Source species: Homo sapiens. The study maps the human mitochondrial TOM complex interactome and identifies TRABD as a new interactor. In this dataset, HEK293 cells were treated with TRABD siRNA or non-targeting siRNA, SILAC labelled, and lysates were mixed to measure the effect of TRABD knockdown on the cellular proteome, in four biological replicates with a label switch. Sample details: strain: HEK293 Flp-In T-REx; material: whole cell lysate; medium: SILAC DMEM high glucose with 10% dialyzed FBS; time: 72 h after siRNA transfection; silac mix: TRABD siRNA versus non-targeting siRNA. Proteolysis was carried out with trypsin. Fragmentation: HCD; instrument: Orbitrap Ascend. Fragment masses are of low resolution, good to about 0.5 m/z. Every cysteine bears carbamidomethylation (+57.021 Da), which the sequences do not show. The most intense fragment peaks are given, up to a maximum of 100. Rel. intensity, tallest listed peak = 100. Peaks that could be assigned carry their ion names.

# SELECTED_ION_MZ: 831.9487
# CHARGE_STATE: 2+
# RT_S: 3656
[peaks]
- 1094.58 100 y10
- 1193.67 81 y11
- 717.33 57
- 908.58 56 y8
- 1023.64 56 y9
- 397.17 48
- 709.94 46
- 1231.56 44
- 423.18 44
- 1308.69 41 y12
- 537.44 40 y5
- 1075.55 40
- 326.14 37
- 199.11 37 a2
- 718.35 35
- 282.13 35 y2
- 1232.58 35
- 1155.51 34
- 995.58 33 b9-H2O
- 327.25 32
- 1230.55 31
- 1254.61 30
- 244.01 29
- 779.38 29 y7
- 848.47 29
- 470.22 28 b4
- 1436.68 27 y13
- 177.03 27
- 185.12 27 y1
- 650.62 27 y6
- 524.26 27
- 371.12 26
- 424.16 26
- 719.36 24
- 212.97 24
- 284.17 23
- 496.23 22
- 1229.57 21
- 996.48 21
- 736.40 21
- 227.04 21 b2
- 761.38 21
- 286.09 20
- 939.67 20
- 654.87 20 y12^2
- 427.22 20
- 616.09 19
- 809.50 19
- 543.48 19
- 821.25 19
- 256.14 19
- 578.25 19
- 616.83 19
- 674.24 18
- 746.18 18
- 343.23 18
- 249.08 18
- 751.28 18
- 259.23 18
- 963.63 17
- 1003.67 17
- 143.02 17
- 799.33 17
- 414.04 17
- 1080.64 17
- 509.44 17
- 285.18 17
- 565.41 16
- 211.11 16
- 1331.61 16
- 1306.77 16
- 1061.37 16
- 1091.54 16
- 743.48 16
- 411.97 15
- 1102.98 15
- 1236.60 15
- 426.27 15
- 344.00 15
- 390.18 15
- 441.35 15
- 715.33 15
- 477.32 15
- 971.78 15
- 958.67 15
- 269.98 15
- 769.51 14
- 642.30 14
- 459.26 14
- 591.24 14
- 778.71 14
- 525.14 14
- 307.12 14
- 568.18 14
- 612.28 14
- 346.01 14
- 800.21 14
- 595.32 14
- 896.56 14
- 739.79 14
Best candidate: ILQDVADEEIAALPR(+10) (prob. 0.99)
Modifications: a heavy SILAC label on R15
Chemical formula: C66[13C]6H121N15[15N]4O25
Error: -2.1 ppm
Explained intensity: 27%
Bond coverage: 11 of 14
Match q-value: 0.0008
Neutral mass: 1661.883 Da
Order not fixed by the main ion series: A11-L13